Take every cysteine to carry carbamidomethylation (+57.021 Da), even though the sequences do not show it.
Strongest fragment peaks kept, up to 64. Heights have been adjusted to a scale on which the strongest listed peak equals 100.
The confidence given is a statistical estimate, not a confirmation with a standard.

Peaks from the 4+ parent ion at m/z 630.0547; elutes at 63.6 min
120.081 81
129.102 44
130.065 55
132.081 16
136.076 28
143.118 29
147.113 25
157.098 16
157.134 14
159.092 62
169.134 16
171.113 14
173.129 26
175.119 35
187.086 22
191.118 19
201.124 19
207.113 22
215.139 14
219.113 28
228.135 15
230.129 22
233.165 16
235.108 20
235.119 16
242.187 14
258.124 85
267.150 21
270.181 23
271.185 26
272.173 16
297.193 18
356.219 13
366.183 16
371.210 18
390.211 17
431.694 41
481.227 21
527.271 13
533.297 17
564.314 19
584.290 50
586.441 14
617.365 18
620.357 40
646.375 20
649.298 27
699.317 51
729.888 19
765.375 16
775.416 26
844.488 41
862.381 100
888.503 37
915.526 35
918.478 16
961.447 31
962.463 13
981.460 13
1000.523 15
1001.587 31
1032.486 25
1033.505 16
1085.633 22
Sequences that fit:
  VGIPHGLEDWSFFAVYDGHAGSR | 99%
PTMs: none; Calculated mass: 2516.1873 Da; Protein: Protein phosphatase 1B (PPM1B, O75688); Location: 44-66; Species: Homo sapiens; Neutral mass: 2516.190 Da; Residues whose order the peaks leave open: V1-G2, P4-F13, A20-S22
Peak labels:
- 175.119: y1
- 390.211: y4
- 527.271: y5
- 584.290: y6
- 699.317: y7
- 862.381: y8
- 431.694: y8++
- 961.447: y9
- 481.227: y9++
- 1032.486: y10
- 157.098: b2
- 270.181: b3
- 129.102: a2
- 242.187: a3
- 366.183: int(FFA)
- 649.298: int(PHGLED)
- 120.081: immonium F
- 136.076: immonium Y
- 159.092: immonium W

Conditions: The sample material stems from Homo sapiens. The sample: clinical group: histologically normal; time: adult; material: monocytes; extract: basic reversed-phase peptide fractionation; method: basic reversed-phase fractionation, LTQ Orbitrap Elite; fraction: 02. Fragmentation: HCD.